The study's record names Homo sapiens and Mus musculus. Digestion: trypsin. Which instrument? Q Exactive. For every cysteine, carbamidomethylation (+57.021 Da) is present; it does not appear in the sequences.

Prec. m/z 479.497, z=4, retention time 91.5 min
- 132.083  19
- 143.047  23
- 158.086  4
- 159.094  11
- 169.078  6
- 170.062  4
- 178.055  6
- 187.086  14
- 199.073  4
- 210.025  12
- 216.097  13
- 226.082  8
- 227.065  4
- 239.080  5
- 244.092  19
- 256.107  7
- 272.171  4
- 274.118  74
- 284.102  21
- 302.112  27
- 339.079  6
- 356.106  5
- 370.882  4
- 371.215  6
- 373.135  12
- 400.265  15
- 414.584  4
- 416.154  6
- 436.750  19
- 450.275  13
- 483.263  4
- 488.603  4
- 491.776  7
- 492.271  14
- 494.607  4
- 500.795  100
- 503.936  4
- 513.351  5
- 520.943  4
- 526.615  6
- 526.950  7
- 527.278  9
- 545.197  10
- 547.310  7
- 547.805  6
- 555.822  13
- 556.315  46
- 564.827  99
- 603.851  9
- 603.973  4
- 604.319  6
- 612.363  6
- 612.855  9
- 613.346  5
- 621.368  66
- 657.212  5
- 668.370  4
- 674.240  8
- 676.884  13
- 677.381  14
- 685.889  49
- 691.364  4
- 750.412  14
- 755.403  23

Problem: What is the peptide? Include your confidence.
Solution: {"DWNEELQTTRELPRK": "99%"}

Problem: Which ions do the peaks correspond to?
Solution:
mz,ion
159.094,imm(W)
216.097,int(NE-CO)
226.082,int(NE-H2O)
244.092,int(NE)
274.118,a2
284.102,b2-H2O
302.112,b2
373.135,int(NEE)
400.265,y3
414.584,y10+++
416.154,b3
450.275,y7++
500.795,y8++
513.351,y4
545.197,b4
555.822,y9-H2O++
556.315,y9-NH3++
564.827,y9++
612.363,y10-H2O++
612.855,y10-NH3++
621.368,y10++
657.212,b5-NH3
674.240,b5
676.884,y11-H2O++
677.381,y11-NH3++
685.889,y11++
750.412,y12++

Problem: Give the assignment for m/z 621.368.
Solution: m/z 621.368 corresponds to y10++, i.e. the last 10 residues (LQTTRELPRK), charge 2+.

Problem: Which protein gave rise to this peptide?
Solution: Clustered mitochondria protein homolog (CLUH, O75153, Homo sapiens), residues 356 to 370 (not unique: other genes encoding it, 1).

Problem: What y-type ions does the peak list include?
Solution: y3, y4, y7, y8, y9, y10, y11 and y12.

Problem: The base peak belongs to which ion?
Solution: mz=500.795; ion=y8++; description=the last 8 residues (TTRELPRK), charge 2+